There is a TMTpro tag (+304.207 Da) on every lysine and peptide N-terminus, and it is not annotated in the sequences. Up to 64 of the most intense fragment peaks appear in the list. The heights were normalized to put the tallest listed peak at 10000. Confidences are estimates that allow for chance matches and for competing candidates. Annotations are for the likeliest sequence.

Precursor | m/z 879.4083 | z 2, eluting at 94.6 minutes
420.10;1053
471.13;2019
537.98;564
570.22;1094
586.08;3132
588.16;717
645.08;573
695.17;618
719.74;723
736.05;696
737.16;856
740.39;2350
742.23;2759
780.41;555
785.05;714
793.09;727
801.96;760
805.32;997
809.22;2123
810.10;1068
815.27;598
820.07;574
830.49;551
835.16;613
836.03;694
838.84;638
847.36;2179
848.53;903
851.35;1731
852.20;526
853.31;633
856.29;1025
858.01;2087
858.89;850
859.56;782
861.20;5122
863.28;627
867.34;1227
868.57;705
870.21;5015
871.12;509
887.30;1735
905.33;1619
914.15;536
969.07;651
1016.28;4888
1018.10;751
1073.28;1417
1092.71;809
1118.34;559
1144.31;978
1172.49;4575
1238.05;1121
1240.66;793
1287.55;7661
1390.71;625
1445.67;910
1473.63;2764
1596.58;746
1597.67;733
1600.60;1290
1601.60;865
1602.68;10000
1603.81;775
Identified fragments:
471.13	y(3) +WEH
586.08	y(4) +D
742.23	y(6) +GV
740.39	b(4)
887.30	b(5) +F
1016.28	b(6) +E
1172.49	b(8) +GV
1287.55	b(9) +D
1473.63	b(10) +W
1602.68	b(11) +E
853.31	y(7)-H2O
1445.67	a(10)
870.21	precursor-H2O++
1603.81	b(11) isotope
Best candidate: SNSFFEGVDWEH
Confidence: 0.99
Elemental formula: C74[13C]7H109N17[15N]2O25
Precursor error: +0.2 ppm
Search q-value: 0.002
Cleavage: one end was not made by the enzyme

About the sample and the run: This one is from Homo sapiens. Sample details: strain: THP-1; material: cells, anti-FLAG immunoprecipitate; treatment: anti-FLAG pull-down; mixed bait: parental, FLAG-KANSL2, FLAG-KANSL3, FLAG-KAT8. Protease used: trypsin. Instrument: Orbitrap Fusion Lumos; fragmentation: CID. Fragment masses are of low resolution, good to about 0.5 m/z.